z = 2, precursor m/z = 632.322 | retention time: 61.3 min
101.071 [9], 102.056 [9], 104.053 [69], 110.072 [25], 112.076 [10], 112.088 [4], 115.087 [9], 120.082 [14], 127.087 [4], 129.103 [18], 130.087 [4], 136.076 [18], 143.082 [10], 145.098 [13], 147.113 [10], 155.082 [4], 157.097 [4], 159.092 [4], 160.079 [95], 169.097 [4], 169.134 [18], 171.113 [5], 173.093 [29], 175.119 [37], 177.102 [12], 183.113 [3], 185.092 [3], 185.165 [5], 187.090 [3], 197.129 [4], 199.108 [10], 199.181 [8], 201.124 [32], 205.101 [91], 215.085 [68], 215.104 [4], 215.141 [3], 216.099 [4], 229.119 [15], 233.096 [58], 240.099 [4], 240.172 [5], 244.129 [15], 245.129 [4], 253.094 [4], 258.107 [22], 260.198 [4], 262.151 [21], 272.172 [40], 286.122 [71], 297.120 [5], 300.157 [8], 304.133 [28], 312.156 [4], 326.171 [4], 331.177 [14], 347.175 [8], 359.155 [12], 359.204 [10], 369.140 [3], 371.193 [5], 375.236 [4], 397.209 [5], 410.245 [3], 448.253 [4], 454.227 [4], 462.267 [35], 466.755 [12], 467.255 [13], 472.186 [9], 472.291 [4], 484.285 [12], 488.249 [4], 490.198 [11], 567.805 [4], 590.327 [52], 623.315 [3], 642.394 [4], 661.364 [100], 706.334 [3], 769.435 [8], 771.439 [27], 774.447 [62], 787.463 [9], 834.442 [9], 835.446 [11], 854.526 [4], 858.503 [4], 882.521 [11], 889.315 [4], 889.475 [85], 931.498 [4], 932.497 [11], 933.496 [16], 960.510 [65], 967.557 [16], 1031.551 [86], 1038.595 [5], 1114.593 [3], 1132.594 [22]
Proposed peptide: MTAADLAQSISR
Estimated confidence: 99%
Not ruled out: none in contention
Mods: none | Intensity explained: 66% | Backbone bonds with an ion: 11 of 11 | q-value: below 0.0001 | Protein: Response regulator receiver protein (Pden_2822, A1B5W2) | Protein positions: 1-12 | Species: Paracoccus denitrificans | Measured neutral mass: 1262.629 Da | Order not shown by the fragments: none
Marked peaks: y6 (661.364); a2 (205.101); y10 (1031.551); y8 (889.475); b3-H2O (286.122); M immonium (104.053); b2-H2O (215.085); y9 (960.510); y7 (774.447); b2 (233.096); y5 (590.327); y1 (175.119); y4 (462.267); int. SI (201.124); int. TA (173.093); b3 (304.133); y11 (1132.594); int. AAD (258.107); y2 (262.151); int. TAA (244.129); int. DL (229.119); int. TA-CO (145.098); int. TAAD (359.155); b5 (490.198); int. AA (143.082); Q immonium (101.071); b5-H2O (472.186); int. AA-CO (115.087); int. ADL (300.157); int. AADL (371.193); int. TA-H2O (155.082); int. QS (216.099); y3 (375.236); R-NH3 immonium (112.088); int. SI-H2O (183.113); prec-H2O++ (623.315); y11-H2O (1114.593)

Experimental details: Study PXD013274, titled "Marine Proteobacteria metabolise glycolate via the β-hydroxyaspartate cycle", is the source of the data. The sample analysed here came from Paracoccus denitrificans PD1222. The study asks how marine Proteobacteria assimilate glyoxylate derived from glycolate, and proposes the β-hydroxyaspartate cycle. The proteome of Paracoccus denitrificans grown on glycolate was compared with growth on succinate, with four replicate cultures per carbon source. Conditions of this sample: strain: PD1222; material: cells; time: mid-exponential phase; extract: SDS lysate, tryptic peptides (SP3). The peptides result from digestion with trypsin. The data come from Q Exactive.